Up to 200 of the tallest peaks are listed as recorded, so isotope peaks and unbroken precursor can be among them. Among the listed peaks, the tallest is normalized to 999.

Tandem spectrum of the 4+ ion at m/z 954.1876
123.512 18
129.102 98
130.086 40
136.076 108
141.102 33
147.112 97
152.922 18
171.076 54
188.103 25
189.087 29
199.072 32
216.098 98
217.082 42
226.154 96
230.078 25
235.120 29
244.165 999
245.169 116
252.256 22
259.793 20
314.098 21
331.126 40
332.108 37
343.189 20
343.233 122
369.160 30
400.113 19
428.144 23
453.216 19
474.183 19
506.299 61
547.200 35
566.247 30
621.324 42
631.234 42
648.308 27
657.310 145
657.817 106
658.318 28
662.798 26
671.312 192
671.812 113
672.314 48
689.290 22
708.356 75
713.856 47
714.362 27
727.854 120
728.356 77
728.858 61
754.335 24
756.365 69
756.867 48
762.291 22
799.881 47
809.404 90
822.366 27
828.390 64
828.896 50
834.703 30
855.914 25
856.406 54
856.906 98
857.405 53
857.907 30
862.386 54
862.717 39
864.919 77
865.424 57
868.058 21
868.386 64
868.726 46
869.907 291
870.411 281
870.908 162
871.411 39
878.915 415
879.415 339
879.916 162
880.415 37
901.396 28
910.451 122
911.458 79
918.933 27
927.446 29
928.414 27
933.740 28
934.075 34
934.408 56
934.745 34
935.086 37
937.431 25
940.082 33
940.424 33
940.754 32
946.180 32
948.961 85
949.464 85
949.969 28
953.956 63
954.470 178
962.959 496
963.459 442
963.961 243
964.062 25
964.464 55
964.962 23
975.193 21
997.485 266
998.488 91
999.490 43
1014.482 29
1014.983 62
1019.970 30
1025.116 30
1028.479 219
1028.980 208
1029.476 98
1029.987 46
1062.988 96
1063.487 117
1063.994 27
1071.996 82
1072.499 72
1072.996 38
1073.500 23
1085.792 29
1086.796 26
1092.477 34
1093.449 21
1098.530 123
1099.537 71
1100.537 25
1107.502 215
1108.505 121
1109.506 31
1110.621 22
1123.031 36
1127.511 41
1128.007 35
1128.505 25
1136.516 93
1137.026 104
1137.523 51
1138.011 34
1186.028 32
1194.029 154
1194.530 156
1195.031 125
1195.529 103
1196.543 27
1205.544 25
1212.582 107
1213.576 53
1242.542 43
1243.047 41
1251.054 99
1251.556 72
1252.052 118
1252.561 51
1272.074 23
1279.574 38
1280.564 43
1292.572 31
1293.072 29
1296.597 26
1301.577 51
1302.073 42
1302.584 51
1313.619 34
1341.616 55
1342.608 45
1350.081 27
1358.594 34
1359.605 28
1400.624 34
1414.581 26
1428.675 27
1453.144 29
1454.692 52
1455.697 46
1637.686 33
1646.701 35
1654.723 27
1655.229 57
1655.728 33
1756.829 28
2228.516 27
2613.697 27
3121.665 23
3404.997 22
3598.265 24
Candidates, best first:
1. WRLFC(cam)ETNPHLGSGTPAMSEDNTNTSTTSDYVPK, probability 99%
Modifications: carbamidomethylation on C5
Formula: C162H245N45O58S2
Share of listed intensity explained: 81%
Backbone bonds with an ion: 26 of 33
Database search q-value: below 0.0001
Protein match: Chromodomain-helicase-DNA-binding protein Mi-2 homolog isoform X1 (LOC113504594, A0A7E5WPT3)
Protein positions: 194-227
Measured neutral mass: 3812.721 Da
Order taken from the database: W1-R2, L3-N8, P9-H10
Annotation: 129.102 y1-18, 130.086 y1-17, 136.076 imm(Y), 147.112 y1, 171.076 TS-18 internal, 188.103 TN-28 internal, 189.087 TS internal, 199.072 SE-18 internal, 216.098 TN internal, 217.082 SE internal, 226.154 y2-18, 230.078 DN internal, 235.120 PH internal, 244.165 y2, 245.169 y2 isotope, 314.098 SED-18 internal, 331.126 DNT internal, 332.108 SED internal, 343.189 b2, 343.233 y3, 506.299 y4, 621.324 y5, 631.234 PAMSED internal, 648.308 y12-18^2, 657.310 y12^2, 657.817 y12^2 isotope, 658.318 y12^2 2nd isotope, 662.798 b10-17^2, 671.312 b10^2, 671.812 b10^2 isotope, 672.314 b10^2 2nd isotope, 708.356 y6, 727.854 b11^2, 728.356 b11^2 isotope, 728.858 b11^2 2nd isotope, 756.365 b12^2, 756.867 b12^2 isotope, 799.881 b13^2, 809.404 y7, 828.390 b14^2, 828.896 b14^2 isotope, 868.058 b23^3, 868.386 b23^3 isotope, 868.726 b23^3 2nd isotope, 869.907 b15-18^2, 870.411 b15-18^2 isotope, 870.908 b15-18^2 2nd isotope, 871.411 b15-18^2 3rd isotope, 878.915 b15^2, 879.415 b15^2 isotope, 879.916 b15^2 2nd isotope, 880.415 b15^2 3rd isotope, 910.451 y8, 911.458 y8 isotope, 918.933 b16-17^2, 927.446 b16^2, 962.959 b17^2, 963.459 b17^2 isotope, 963.961 b17^2 2nd isotope, 964.464 b17^2 3rd isotope, 997.485 y9, 998.488 y9 isotope, 999.490 y9 2nd isotope, 1019.970 b18-17^2, 1028.479 b18^2, 1028.980 b18^2 isotope, 1029.476 b18^2 2nd isotope, 1029.987 b18^2 3rd isotope, 1062.988 b19-18^2, 1063.487 b19-18^2 isotope, 1063.994 b19-18^2 2nd isotope, 1071.996 b19^2, 1072.499 b19^2 isotope, 1072.996 b19^2 2nd isotope, 1073.500 b19^2 3rd isotope, 1098.530 y10, 1099.537 y10 isotope, 1100.537 y10 2nd isotope, 1107.502 b8, 1108.505 b8 isotope, 1109.506 b8 2nd isotope, 1127.511 b20-18^2, 1128.007 b20-18^2 isotope, 1128.505 b20-18^2 2nd isotope, 1136.516 b20^2, 1137.026 b20^2 isotope, 1137.523 b20^2 2nd isotope, 1194.029 b21^2, 1194.530 b21^2 isotope, 1195.031 b21^2 2nd isotope, 1195.529 b21^2 3rd isotope, 1212.582 y11, 1213.576 y11 isotope, 1242.542 b22-17^2, 1243.047 b22-17^2 isotope, 1251.054 b22^2, 1251.556 b22^2 isotope, 1252.052 b22^2 2nd isotope, 1252.561 b22^2 3rd isotope, 1292.572 b23-18^2, 1293.072 b23-18^2 isotope, 1296.597 y12-17, 1301.577 b23^2, 1302.073 b23^2 isotope, 1302.584 b23^2 2nd isotope, 1313.619 y12, 1341.616 b10, 1342.608 b10 isotope, 1350.081 b24-17^2, 1358.594 b24^2, 1453.144 y28-17^2, 1454.692 b11, 1455.697 b11 isotope, 1654.723 b30^2, 1655.229 b30^2 isotope, 1655.728 b30^2 2nd isotope, 1756.829 b15

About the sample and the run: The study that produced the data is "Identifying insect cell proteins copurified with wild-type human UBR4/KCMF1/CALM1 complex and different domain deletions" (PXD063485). The sample material stems from Trichoplusia ni. Recorded for this sample: strain: High Five cells; material: purified recombinant human UBR4/KCMF1/CALM1 complex with copurified insect proteins; extract: HisTrap affinity and size-exclusion purification. Enzymatic digestion was performed using trypsin. The instrument in this experiment was Orbitrap Exploris 480; ions were fragmented by HCD.